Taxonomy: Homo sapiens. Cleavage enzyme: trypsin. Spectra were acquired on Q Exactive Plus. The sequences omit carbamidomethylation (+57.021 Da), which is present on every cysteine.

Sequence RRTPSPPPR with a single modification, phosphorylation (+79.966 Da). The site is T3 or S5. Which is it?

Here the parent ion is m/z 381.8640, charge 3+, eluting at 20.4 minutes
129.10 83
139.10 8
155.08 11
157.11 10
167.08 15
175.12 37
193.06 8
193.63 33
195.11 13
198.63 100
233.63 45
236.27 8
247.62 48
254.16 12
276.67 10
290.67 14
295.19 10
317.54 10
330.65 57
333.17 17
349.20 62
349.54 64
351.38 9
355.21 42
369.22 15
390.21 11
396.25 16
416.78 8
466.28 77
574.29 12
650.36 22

The modified site is T3, giving RRT[Phospho]PSPPPR. The assignment to T3 agrees with b3²⁺ at 247.62 and y6 at 650.36, while the assignment to S5 does not.

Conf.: 0.98
Annotated peaks:
b2²⁺	157.11
y1	175.12
PP internal	195.11
b3-H3PO4²⁺	198.63
b3²⁺	247.62
y2-H2O	254.16
b5-H3PO4²⁺	290.67
b5-H2O²⁺	330.65
precursor-H3PO4³⁺	349.20
precursor-H3PO4³⁺ M+1	349.54
y3	369.22
b3-H3PO4	396.25
y4	466.28
y6	650.36